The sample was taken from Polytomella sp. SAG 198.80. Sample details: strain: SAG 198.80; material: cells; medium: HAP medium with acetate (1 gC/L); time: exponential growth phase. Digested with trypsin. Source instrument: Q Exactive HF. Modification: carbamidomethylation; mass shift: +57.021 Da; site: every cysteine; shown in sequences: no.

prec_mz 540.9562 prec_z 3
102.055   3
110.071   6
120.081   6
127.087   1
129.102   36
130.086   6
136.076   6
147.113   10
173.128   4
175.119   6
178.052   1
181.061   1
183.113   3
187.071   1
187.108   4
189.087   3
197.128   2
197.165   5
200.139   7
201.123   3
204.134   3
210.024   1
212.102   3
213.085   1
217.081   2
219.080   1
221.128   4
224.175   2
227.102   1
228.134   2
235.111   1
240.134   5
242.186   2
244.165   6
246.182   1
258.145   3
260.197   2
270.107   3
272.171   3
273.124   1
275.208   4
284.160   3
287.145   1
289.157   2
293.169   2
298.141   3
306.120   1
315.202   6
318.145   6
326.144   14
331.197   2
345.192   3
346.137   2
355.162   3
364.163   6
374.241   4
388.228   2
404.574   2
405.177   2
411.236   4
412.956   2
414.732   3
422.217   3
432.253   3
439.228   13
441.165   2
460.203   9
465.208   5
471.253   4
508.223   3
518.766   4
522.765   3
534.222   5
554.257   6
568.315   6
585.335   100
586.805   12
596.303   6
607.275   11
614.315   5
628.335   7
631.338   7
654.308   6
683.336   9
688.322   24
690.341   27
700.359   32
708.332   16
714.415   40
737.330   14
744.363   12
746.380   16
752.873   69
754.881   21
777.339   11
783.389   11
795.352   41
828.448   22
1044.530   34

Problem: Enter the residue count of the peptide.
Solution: 14 residues.

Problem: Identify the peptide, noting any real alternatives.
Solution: KISTFSEKDPNNIK (prob. 99%)

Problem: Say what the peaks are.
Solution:
imm E: 102.06
imm F: 120.08
y1-H2O: 129.10
y1-NH3: 130.09
y1: 147.11
b2-H2O: 224.18
b2: 242.19
y2: 260.20
y5++: 293.17
internal PNN: 326.14
y3: 374.24
y7++: 414.73
internal PNNI: 439.23
internal SEKD: 460.20
y4-NH3: 471.25
b9++: 518.77
y9++: 522.77
y5-NH3: 568.32
y5: 585.34
y10++: 596.30
y6-NH3: 683.34
y12++: 690.34
y6: 700.36
y7: 828.45
y9: 1044.53